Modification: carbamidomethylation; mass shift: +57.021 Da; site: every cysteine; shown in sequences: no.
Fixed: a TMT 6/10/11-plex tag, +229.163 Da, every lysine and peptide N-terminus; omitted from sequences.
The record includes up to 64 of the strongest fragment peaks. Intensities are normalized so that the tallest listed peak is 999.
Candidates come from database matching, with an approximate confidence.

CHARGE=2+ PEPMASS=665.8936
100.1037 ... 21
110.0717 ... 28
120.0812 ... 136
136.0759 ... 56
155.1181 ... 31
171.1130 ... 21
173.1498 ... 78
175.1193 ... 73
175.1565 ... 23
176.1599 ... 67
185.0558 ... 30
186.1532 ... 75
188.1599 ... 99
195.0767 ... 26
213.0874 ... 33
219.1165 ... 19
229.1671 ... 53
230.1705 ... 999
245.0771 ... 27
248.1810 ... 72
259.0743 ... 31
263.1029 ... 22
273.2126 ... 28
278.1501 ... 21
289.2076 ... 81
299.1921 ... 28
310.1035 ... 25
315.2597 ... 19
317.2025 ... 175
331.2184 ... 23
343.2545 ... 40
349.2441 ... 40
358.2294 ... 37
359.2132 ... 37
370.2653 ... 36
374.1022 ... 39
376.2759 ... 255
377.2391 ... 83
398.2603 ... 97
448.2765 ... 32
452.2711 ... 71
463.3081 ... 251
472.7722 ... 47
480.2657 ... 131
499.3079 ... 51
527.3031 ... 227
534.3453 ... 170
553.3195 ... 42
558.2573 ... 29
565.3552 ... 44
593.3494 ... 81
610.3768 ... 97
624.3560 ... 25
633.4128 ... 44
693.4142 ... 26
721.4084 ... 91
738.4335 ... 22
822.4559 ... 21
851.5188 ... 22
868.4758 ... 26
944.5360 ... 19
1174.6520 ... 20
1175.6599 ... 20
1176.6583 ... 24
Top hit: SYLQFSK
Posterior probability: 0.99
Modified residues: only the fixed ones
Calculated mass: 1329.7698 Da
Precursor error: +2.1 ppm
Explained intensity: 54%
Backbone bonds with an ion: 6 of 6
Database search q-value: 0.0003
Protein match: Photosystem I reaction center subunit III (psaF, Q4G3B9)
Protein positions: 126-132
Precursor neutral mass: 1329.773 Da
Order taken from the database: none
Ion assignments: 230.1705 (cleaved tag) | 376.2759 (y1) | 463.3081 (y2) | 317.2025 (b1) | 120.0812 (imm(F)) | 480.2657 (b2) | 610.3768 (y3) | 721.4084 (b4) | 289.2076 (a1) | 593.3494 (b3) | 452.2711 (a2) | 136.0759 (imm(Y)) | 565.3552 (a3) | 868.4758 (b5) | 693.4142 (a4) | 738.4335 (y4) | 851.5188 (y5)

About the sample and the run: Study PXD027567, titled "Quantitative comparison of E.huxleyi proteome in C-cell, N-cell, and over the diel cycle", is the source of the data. Sample origin: Emiliania huxleyi. Cells sonicated in SDS buffer, FASP/on-filter tryptic digest, TMT labelling, C18 desalting; nanoLC (EASY-nLC 1000, C18, 4 h gradient) on Q Exactive HF. Enzymatic digestion was performed using trypsin. The fragmentation method was HCD, and the measurements were made on Q Exactive HF.